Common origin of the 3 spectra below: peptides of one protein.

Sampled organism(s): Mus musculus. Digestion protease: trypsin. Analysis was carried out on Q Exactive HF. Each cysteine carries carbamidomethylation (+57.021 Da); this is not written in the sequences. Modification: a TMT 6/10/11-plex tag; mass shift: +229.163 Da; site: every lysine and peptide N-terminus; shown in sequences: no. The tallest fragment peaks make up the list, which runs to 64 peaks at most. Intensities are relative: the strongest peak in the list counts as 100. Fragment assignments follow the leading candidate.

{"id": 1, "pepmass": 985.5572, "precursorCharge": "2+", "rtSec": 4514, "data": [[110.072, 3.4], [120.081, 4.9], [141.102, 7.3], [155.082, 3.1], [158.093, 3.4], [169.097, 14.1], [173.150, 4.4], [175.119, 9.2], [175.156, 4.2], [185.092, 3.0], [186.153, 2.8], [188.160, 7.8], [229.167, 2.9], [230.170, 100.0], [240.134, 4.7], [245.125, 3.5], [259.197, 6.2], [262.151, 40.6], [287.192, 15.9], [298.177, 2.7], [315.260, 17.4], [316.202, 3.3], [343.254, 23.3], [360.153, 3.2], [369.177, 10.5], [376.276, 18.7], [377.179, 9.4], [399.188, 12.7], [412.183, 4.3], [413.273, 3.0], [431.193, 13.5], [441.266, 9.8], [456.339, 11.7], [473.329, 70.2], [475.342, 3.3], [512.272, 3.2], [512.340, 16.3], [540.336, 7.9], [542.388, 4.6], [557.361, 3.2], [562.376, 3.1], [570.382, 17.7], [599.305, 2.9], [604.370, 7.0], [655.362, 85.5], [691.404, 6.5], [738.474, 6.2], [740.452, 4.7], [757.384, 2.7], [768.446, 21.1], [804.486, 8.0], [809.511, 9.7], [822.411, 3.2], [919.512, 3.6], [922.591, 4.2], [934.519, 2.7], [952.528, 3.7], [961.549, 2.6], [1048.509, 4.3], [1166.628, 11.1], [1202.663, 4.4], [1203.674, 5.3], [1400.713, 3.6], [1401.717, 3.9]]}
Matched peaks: [(376.28, "y1"), (473.33, "y2"), (604.37, "y3"), (691.40, "y4"), (804.49, "y5"), (919.51, "y6"), (1202.66, "y9"), (287.19, "b1"), (441.27, "b3"), (540.34, "b4"), (655.36, "b5"), (768.45, "b6"), (952.53, "b8"), (1166.63, "b10"), (934.52, "b8-H2O"), (259.20, "a1"), (413.27, "a3"), (512.34, "a4"), (740.45, "a6"), (298.18, "int LPS"), (369.18, "int PGVD"), (399.19, "int PSVD"), (512.27, "int PSVDL"), (599.31, "int PSVDLS"), (230.17, "whole tag"), (1203.67, "y9 13C")]
Assignment: GPGVDLPSVDLSMPK
Probability: 0.99
Probably co-isolated: ILNPAAIPEGQFIDSR/2 at m/z 985.55, with y1 175.12, y2 262.15, y3 377.18, b2 456.34, b3 570.38, b5 738.47, b6 809.51, y7 822.41, b7 922.59, y9 1048.51, y13 1400.71

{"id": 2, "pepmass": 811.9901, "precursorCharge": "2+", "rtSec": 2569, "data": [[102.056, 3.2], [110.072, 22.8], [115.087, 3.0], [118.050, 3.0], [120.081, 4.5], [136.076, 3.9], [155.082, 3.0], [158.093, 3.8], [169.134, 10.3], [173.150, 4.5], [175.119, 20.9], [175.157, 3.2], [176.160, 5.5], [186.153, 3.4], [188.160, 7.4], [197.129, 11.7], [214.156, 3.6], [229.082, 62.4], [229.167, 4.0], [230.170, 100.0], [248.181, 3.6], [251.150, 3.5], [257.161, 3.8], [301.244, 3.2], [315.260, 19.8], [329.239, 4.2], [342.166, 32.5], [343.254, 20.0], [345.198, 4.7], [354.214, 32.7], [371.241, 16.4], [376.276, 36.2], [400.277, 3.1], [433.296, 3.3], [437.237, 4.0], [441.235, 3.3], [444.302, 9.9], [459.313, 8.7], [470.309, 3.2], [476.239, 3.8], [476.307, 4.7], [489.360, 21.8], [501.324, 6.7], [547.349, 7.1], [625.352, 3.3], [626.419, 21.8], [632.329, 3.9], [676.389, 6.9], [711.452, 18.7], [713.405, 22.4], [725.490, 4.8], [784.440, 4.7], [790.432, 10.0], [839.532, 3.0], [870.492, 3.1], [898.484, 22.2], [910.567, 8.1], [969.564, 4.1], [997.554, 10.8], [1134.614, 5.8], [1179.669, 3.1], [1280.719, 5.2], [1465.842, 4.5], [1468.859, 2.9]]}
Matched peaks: [(376.28, "y1"), (489.36, "y2"), (626.42, "y3"), (725.49, "y4"), (839.53, "y5"), (910.57, "y6"), (1179.67, "y9"), (1280.72, "y10"), (343.25, "b1"), (444.30, "b2"), (501.32, "b3"), (713.41, "b5"), (784.44, "b6"), (898.48, "b7"), (997.55, "b8"), (1134.61, "b9"), (315.26, "a1"), (870.49, "a7"), (969.56, "a8"), (110.07, "imm(H)"), (230.17, "whole tag")]
Assignment: ITGPDANVHLK
Probability: 0.99

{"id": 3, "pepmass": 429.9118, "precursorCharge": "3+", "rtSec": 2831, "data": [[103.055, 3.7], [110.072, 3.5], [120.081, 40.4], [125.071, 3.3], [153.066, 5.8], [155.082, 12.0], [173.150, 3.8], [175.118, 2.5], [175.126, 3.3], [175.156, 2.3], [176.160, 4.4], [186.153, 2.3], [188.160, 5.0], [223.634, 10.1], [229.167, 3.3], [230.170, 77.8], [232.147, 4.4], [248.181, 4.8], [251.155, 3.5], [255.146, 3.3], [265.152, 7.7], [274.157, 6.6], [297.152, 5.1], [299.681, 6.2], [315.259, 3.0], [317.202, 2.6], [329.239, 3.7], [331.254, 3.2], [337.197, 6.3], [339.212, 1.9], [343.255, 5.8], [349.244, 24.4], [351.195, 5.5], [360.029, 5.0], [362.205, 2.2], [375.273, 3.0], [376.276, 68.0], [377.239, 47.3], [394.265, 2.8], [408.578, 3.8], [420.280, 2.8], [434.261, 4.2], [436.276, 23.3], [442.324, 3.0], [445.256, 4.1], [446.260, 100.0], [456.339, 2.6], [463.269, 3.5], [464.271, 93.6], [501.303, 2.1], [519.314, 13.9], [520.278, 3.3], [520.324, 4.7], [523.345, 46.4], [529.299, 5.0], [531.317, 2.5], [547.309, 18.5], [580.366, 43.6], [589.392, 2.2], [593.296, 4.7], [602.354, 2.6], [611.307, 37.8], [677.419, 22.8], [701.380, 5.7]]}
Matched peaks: [(376.28, "y1"), (523.35, "y2"), (580.37, "y3"), (677.42, "y4"), (339.21, "y4++"), (377.24, "b1"), (464.27, "b2"), (611.31, "b3"), (446.26, "b2-H2O"), (547.31, "b3-CH4SO"), (593.30, "b3-H2O"), (701.38, "b5-CH4SO"), (349.24, "a1"), (436.28, "a2"), (408.58, "precursor-CH4SO+++"), (155.08, "int PG"), (120.08, "imm(F)"), (230.17, "whole tag")]
Assignment: FSM(+15.99)PGFK
Probability: 0.99

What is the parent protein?
AHNAK nucleoprotein (Ahnak, E9Q616).